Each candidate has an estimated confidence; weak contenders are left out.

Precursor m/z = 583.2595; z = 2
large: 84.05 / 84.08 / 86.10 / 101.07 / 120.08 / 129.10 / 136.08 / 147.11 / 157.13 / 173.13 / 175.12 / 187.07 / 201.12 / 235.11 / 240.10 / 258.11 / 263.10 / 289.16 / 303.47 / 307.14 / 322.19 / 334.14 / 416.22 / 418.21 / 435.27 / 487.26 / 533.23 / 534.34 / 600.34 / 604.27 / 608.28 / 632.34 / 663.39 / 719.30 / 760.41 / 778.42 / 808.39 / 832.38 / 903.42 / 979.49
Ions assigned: 84.05 imm. E-18, 86.10 imm. L/I, 120.08 imm. F, 175.12 y1, 187.07 internal DA, 235.11 a2, 263.10 b2, 289.16 y2, 334.14 b3, 418.21 y3, 533.23 y4, 604.27 y5, 719.30 y6, 832.38 y7, 903.42 y8
Rank 1: DFALDADENR
Certainty: 99%
Modifications: none | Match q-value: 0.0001 | Organism: Drosophila melanogaster

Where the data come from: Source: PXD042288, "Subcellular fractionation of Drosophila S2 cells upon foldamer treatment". The specimen is from Drosophila melanogaster. The sample: material: cultured cells; medium: Schneider's Drosophila medium; time: 48 h. The protease here was trypsin. Fragment spectra were generated by HCD and measured on Q Exactive HF.